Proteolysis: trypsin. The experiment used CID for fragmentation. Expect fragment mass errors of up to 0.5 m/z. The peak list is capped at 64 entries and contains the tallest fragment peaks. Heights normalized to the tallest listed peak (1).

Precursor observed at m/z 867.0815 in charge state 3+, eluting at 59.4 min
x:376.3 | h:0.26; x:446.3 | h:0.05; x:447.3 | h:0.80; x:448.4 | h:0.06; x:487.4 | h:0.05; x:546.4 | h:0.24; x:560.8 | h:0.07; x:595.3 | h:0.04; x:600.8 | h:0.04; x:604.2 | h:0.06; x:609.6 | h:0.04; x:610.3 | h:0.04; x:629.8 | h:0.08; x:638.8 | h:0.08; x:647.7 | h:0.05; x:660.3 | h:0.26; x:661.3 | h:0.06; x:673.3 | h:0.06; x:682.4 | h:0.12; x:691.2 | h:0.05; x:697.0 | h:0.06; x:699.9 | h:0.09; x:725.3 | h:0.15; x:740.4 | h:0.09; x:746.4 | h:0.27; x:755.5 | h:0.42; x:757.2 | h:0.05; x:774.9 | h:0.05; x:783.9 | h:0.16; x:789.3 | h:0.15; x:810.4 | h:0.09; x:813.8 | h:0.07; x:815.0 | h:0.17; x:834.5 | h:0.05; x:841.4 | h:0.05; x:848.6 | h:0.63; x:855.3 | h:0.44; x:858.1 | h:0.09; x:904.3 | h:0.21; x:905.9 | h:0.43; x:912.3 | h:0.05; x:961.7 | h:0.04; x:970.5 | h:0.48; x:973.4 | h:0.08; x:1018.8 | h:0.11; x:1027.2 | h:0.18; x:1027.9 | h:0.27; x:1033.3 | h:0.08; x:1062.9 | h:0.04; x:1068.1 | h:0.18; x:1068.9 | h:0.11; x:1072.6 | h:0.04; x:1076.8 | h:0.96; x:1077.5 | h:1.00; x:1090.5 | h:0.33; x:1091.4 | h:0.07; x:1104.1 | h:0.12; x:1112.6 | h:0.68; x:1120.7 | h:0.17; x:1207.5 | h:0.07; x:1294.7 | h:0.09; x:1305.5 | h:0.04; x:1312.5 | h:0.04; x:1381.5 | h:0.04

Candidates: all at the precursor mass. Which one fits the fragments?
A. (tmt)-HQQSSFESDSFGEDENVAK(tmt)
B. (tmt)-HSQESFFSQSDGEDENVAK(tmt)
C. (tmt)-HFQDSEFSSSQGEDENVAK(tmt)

The answer is C.

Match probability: 0.99
Assigned peaks:
ion	m/z
y1+	376.3
y2+	447.3
y2+ M+1	448.4
b6++	487.4
y3+	546.4
b7++	560.8
y9-H2O++	600.8
b8++	604.2
b9-H2O++	638.8
b9++	647.7
y4+	660.3
y4+ M+1	661.3
b10-H2O++	682.4
b10++	691.2
y11++	697.0
y12++ or b4-NH3+	740.4
b11-H2O++	746.4
b11++	755.5
b4+	757.2
b12-H2O++	774.9
b12++	783.9
y5+	789.3
y13++	813.8
b13++	848.6
y6+	904.3
b14++	905.9
b15++	970.5
b6+	973.4
b16-NH3++ or b16-H2O++	1018.8
b16++	1027.9
y7+	1033.3
b17-H2O++	1068.1
y8-H2O+	1072.6
b17++	1076.8
y8+	1090.5
y8+ M+1	1091.4
b18++	1112.6
b7+	1120.7
b8+	1207.5
b9+	1294.7
y10+	1305.5
b10+	1381.5